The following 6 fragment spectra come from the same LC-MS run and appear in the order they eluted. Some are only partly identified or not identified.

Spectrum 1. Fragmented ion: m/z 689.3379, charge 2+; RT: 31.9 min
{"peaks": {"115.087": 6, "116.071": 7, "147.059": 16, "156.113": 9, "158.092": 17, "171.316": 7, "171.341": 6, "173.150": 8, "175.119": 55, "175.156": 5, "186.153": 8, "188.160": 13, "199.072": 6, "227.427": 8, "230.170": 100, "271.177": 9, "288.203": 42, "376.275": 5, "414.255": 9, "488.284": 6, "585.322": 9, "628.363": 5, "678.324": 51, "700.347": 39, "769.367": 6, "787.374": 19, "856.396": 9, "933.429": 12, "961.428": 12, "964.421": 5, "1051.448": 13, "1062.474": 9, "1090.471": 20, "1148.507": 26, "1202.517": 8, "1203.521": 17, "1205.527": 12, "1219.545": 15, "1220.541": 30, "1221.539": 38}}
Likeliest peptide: [+229.1629]-PSGNDSC[+71.0371]ELR
Confidence: high
Alternative assignments: nothing close
Protein: Dual specificity protein kinase TTK (TTK, P33981)
Protein positions: 316-325
Observed mass: 1376.661 Da
Peak annotations:
| m/z | ion |
|---|---|
| 158.092 | y1-NH3 |
| 175.119 | y1 |
| 230.170 | tag ion |
| 271.177 | y2-NH3 |
| 288.203 | y2 |
| 414.255 | b2 |
| 585.322 | b4 |
| 678.324 | y5 |
| 700.347 | b5 |
| 769.367 | b6-H2O |
| 787.374 | b6 |
| 933.429 | a7 |
| 961.428 | b7 |
| 964.421 | y8 |
| 1051.448 | y9 |
| 1062.474 | a8 |
| 1090.471 | b8 |

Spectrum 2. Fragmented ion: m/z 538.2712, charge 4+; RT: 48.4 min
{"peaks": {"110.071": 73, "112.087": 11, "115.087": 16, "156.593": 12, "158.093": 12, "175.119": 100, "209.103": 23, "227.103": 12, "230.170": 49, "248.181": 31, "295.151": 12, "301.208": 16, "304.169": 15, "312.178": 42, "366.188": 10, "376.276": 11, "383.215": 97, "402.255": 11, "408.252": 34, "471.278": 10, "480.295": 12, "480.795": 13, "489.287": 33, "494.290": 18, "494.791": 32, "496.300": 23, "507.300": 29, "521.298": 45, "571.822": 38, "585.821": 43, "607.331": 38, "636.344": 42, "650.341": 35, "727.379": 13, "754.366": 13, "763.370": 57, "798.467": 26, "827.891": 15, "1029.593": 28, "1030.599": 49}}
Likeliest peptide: [TMT6plex]-ATSLGRPEEEEDE[Dehydrated]LAHR
Confidence: moderate
Alternative assignments: [TMT6plex]-ATSLGRPEEEED[Dehydrated]ELAHR, very low; [TMT6plex]-ATSLGRPEEEE[Dehydrated]DELAHR, very low
Protein: Oxygen-dependent coproporphyrinogen-III oxidase, mitochondrial (CPOX, P36551)
Protein positions: 110-126
Observed mass: 2149.056 Da
Peak annotations, assuming the first:
| m/z | ion |
|---|---|
| 110.071 | immonium H |
| 112.087 | immonium R-NH3 |
| 156.593 | y2++ |
| 158.093 | y1-NH3 |
| 175.119 | y1 |
| 209.103 | int. AH |
| 227.103 | int. PE |
| 230.170 | tag ion |
| 295.151 | y2-NH3 |
| 301.208 | b1 |
| 304.169 | y5++ |
| 312.178 | y2 |
| 366.188 | y3-NH3 |
| 383.215 | y3 |
| 402.255 | b2 |
| 408.252 | b6++ |
| 471.278 | b3-H2O |
| 489.287 | b3 |
| 496.300 | y4 |
| 521.298 | b8++ |
| 585.821 | b9++ |
| 607.331 | y5 |
| 650.341 | b10++ |
| 763.370 | b12-H2O++ |
| 798.467 | b6-NH3 |
| 827.891 | b13++ |

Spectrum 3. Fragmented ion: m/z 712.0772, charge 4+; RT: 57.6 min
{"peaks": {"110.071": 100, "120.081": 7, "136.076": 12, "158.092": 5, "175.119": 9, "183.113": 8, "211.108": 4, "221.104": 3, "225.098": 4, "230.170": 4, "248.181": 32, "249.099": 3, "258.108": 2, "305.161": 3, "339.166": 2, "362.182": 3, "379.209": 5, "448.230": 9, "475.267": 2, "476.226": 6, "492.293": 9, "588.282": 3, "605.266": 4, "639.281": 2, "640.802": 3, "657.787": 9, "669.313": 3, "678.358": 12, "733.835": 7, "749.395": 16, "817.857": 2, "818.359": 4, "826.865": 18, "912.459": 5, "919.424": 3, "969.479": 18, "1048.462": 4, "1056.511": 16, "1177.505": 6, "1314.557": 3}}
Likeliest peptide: [TMT6plex]-QVQ[Ammonia-loss]HEESTEGEADHSGYAGELGFR
Confidence: very low
Alternative assignments: [TMT6plex]-Q[Ammonia-loss]VQHEESTEGEADHSGYAGELGFR, very low
Observed mass: 2844.280 Da
Peak annotations, assuming the first:
| m/z | ion |
|---|---|
| 110.071 | immonium H |
| 120.081 | immonium F |
| 136.076 | immonium Y |
| 158.092 | y1-NH3 |
| 175.119 | y1 |
| 183.113 | int. VQ[Ammonia-loss]-CO |
| 211.108 | int. VQ[Ammonia-loss] |
| 221.104 | int. Q[Ammonia-loss]H-CO |
| 225.098 | int. HS |
| 230.170 | tag ion |
| 249.099 | int. Q[Ammonia-loss]H |
| 258.108 | int. GEA |
| 305.161 | y2-NH3 |
| 362.182 | y3-NH3 |
| 379.209 | y3 |
| 475.267 | y4-NH3 |
| 492.293 | y4 |
| 588.282 | y11-H2O++ |
| 640.802 | b9++ |
| 669.313 | b10++ |
| 678.358 | y6 |
| 733.835 | b11++ |
| 749.395 | y7 |
| 817.857 | b13-H2O++ |
| 818.359 | b13-NH3++ |
| 826.865 | b13++ |
| 912.459 | y8 |
| 969.479 | y9 |
| 1056.511 | y10 |
| 1177.505 | b20++ |

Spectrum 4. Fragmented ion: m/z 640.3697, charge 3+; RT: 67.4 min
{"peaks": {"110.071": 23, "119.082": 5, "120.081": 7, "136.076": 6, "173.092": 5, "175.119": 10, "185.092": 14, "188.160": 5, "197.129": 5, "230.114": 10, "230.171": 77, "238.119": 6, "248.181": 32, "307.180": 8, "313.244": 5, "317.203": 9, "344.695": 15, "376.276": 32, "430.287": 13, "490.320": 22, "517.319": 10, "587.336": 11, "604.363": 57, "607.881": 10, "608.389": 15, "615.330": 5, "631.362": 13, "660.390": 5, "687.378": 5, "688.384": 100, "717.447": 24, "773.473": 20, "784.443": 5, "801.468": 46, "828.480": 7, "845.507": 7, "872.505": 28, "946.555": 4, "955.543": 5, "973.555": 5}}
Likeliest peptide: [TMT6plex]-SISNGLATTQINNK[TMT6plex]
Confidence: very high
Alternative assignments: nothing close
Protein: UDP-N-acetylglucosamine--peptide N-acetylglucosaminyltransferase 110 kDa subunit (OGT, O15294)
Protein positions: 803-816
Observed mass: 1918.087 Da
Peak annotations:
| m/z | ion |
|---|---|
| 173.092 | int. AT |
| 230.114 | int. TQ |
| 230.171 | tag ion |
| 317.203 | b1 |
| 376.276 | y1 |
| 430.287 | b2 |
| 490.320 | y2 |
| 517.319 | b3 |
| 587.336 | y3-NH3 |
| 604.363 | y3 |
| 631.362 | b4 |
| 660.390 | a5 |
| 688.384 | b5 |
| 717.447 | y4 |
| 773.473 | a6 |
| 784.443 | b6-NH3 |
| 801.468 | b6 |
| 828.480 | y5-NH3 |
| 845.507 | y5 |
| 872.505 | b7 |
| 946.555 | y6 |
| 955.543 | b8-H2O |
| 973.555 | b8 |

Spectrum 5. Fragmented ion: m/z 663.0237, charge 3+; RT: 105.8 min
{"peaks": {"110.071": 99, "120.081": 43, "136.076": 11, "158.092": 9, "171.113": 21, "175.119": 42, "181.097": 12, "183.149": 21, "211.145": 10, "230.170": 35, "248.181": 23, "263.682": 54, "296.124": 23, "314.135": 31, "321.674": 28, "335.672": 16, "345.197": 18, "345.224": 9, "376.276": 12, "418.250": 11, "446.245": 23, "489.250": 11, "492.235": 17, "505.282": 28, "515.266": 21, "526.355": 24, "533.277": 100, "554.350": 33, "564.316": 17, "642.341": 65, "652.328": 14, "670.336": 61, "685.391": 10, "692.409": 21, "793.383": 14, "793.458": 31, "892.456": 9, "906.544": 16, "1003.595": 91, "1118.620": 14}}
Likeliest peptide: [TMT6plex]-DTSHPTDPLTSFLGLR as its M+1 isotope
Confidence: very high
Alternative assignments: nothing close
Protein: Protein THEMIS2 (THEMIS2, Q5TEJ8)
Protein positions: 461-476
Observed mass: 1986.049 Da (M+1 peak)
Peak annotations:
| m/z | ion |
|---|---|
| 110.071 | immonium H |
| 120.081 | immonium F |
| 158.092 | y1-NH3 |
| 171.113 | int. LG |
| 175.119 | y1 |
| 183.149 | int. PL-CO |
| 211.145 | int. PL |
| 230.170 | tag ion |
| 296.124 | int. PTD-H2O |
| 314.135 | int. PTD |
| 335.672 | b4++ |
| 345.197 | b1 |
| 345.224 | y3 |
| 418.250 | a2 |
| 446.245 | b2 |
| 492.235 | b7++ |
| 505.282 | a3 |
| 515.266 | b3-H2O |
| 533.277 | b3 |
| 642.341 | a4 |
| 652.328 | b4-H2O |
| 670.336 | b4 |
| 692.409 | y6 |
| 793.458 | y7 |
| 906.544 | y8 |
| 1003.595 | y9 |
| 1118.620 | y10 |

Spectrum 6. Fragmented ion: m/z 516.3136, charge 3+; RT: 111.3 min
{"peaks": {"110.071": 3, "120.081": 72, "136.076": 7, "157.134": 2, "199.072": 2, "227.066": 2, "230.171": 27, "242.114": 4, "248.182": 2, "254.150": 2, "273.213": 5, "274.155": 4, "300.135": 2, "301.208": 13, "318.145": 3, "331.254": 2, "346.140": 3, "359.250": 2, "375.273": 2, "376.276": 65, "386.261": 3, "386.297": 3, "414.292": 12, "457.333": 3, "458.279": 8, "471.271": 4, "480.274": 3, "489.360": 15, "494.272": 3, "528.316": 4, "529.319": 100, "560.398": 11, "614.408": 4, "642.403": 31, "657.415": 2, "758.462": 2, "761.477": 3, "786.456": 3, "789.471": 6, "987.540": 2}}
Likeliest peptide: [TMT6plex]-AIDLFTD[Dehydrated]AIK[TMT6plex]
Confidence: low
Alternative assignments: [TMT6plex]-AIDLFT[Dehydrated]DAIK[TMT6plex], very low
Observed mass: 1545.919 Da
Peak annotations, assuming the first:
| m/z | ion |
|---|---|
| 120.081 | immonium F |
| 199.072 | int. TD[Dehydrated] |
| 230.171 | tag ion |
| 273.213 | a1 |
| 301.208 | b1 |
| 346.140 | int. FTD[Dehydrated] |
| 359.250 | y1-NH3 |
| 376.276 | y1 |
| 386.297 | a2 |
| 414.292 | b2 |
| 489.360 | y2 |
| 529.319 | b3 |
| 560.398 | y3 |
| 614.408 | a4 |
| 642.403 | b4 |
| 657.415 | y4 |
| 758.462 | y5 |
| 761.477 | a5 |
| 789.471 | b5 |
| 987.540 | b7 |

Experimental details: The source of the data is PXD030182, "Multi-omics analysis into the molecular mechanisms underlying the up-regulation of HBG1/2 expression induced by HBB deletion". Sampled organism(s): Homo sapiens. Experimental condition: strain: HUDEP2; material: cells; mixed conditions: wild type and HBB knockout. Digestion was done with trypsin. Acquired on LTQ Orbitrap with HCD.